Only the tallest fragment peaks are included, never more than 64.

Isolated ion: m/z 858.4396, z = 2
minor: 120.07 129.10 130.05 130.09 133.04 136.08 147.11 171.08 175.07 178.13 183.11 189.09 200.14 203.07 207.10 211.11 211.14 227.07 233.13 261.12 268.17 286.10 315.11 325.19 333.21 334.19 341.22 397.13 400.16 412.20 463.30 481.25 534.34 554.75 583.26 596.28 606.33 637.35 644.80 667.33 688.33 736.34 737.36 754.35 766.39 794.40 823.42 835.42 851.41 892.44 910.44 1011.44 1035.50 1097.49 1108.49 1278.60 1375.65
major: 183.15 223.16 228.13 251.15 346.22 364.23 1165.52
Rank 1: INIPIGPC[Carbamidomethyl]GGMC[Carbamidomethyl]LSVK
Confidence: 0.99
Mods: carbamidomethylation on C8 and carbamidomethylation on C12
Calculated mass: 1714.8569 Da
Error: +4.5 ppm
Bonds covered: 12 of 15
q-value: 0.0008
Precursor neutral mass: 1714.865 Da
Order not shown by the fragments: I1-N2, C12-L13, S14-V15
Peak identities: 129.10 [y(1)-H2O+] | 130.09 [y(1)-NH3+] | 133.04 [Imm-C(cam)] | 147.11 [y(1)+] | 200.14 [a(2)+] | 211.11 [b(2)-NH3+] | 228.13 [b(2)+] | 268.17 [int(PIG)] | 315.11 [int(GPC[Carbamidomethyl])] | 325.19 [int(NIP)] | 333.21 [y(3)+] | 341.22 [b(3)+] | 554.75 [y(10)++] | 583.26 [y(11)++] | 606.33 [y(5)+] | 688.33 [y(13)++] | 737.36 [y(6)+] | 794.40 [y(7)+] | 851.41 [y(8)+] | 1011.44 [y(9)+] | 1108.49 [y(10)+] | 1165.52 [y(11)+] | 1278.60 [y(12)+] | 1375.65 [y(13)+]

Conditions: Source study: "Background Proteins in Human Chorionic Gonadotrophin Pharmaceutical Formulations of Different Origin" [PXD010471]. Organism: Homo sapiens. Formulations dissolved in 50 mM TEAB, reduced with DTT, alkylated with iodoacetamide, trypsin-digested overnight; LC-MS/MS on a Q Exactive. Digestion: trypsin. The measurements used Q Exactive as the mass spectrometer and HCD for fragmentation.